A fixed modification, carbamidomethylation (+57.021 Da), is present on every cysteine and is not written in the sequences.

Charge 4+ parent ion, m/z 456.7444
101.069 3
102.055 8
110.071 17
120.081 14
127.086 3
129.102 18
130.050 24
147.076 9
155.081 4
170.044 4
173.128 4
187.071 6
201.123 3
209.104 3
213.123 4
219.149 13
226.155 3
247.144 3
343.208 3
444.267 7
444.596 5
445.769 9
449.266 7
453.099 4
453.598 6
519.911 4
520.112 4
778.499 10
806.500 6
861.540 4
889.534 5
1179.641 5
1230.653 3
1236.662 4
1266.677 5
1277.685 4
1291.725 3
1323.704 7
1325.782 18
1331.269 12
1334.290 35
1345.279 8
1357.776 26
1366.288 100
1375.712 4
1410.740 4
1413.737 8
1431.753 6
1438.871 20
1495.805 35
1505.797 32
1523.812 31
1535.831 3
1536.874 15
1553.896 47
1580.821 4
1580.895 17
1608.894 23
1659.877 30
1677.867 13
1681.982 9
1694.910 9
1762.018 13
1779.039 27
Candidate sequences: {"FVKRQFMNKSLSGPGQ": "strong"}
Elemental formula: C81H130N24O22S
Explained intensity: 22%
Backbone bonds with an ion: 5 of 15
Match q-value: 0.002
From protein: Actin-related protein 2/3 complex subunit 3 (ARPC3, O15145)
Protein positions: 163-178
Neutral mass: 1822.948 Da
What each peak is:
101.069 3 ?
102.055 8 ?
110.071 17 ?
120.081 14 immonium F
127.086 3 ?
129.102 18 ?
130.050 24 y1-NH3
147.076 9 y1
155.081 4 ?
170.044 4 ?
173.128 4 ?
187.071 6 y2-NH3
201.123 3 ?
209.104 3 ?
213.123 4 ?
219.149 13 a2
226.155 3 ?
247.144 3 b2
343.208 3 ?
444.267 7 ?
444.596 5 ?
445.769 9 ?
449.266 7 ?
453.099 4 ?
453.598 6 ?
519.911 4 ?
520.112 4 ?
778.499 10 ?
806.500 6 ?
861.540 4 ?
889.534 5 ?
1179.641 5 b9
1230.653 3 ?
1236.662 4 ?
1266.677 5 b10
1277.685 4 ?
1291.725 3 ?
1323.704 7 ?
1325.782 18 ?
1331.269 12 ?
1334.290 35 ?
1345.279 8 ?
1357.776 26 ?
1366.288 100 ?
1375.712 4 ?
1410.740 4 ?
1413.737 8 ?
1431.753 6 ?
1438.871 20 ?
1495.805 35 ?
1505.797 32 b13-H2O
1523.812 31 b13
1535.831 3 ?
1536.874 15 ?
1553.896 47 ?
1580.821 4 ?
1580.895 17 ?
1608.894 23 ?
1659.877 30 b15-H2O
1677.867 13 ?
1681.982 9 ?
1694.910 9 ?
1762.018 13 ?
1779.039 27 ?

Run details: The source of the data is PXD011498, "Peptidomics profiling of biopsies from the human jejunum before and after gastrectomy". In terms of species, the sample is from Homo sapiens. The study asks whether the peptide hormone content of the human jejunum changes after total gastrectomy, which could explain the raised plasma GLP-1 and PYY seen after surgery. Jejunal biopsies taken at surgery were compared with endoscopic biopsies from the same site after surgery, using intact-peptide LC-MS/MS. The sample: material: jejunum biopsy tissue; extract: peptides, guanidine HCl homogenate, acetonitrile precipitation, HLB solid phase extraction, reduced and alkylated. Digestion protocol: none (no protease). For these measurements the instrument was Q Exactive.